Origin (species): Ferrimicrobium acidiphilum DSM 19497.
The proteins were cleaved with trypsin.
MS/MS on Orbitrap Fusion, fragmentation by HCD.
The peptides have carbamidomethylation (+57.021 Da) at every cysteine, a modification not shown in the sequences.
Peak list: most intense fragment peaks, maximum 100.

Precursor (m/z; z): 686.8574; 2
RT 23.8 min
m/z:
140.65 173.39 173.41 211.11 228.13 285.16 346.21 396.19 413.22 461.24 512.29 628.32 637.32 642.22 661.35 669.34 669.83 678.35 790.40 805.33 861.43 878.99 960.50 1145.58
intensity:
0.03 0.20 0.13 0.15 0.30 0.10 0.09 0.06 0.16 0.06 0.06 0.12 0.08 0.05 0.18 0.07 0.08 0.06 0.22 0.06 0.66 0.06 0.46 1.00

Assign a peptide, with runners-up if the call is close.
VQGQVAESLDAGAK
Probability correct: 0.99

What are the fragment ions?
m/z 211.11: b(2)-NH3
m/z 228.13: b(2)
m/z 285.16: b(3)
m/z 346.21: y(4)
m/z 396.19: b(4)-NH3
m/z 413.22: b(4)
m/z 461.24: y(5)
m/z 512.29: b(5)
m/z 628.32: y(13)-H2O²⁺
m/z 637.32: y(13)²⁺
m/z 661.35: y(7)
m/z 678.35: parent-NH3²⁺
m/z 790.40: y(8)
m/z 861.43: y(9)
m/z 960.50: y(10)
m/z 1145.58: y(12)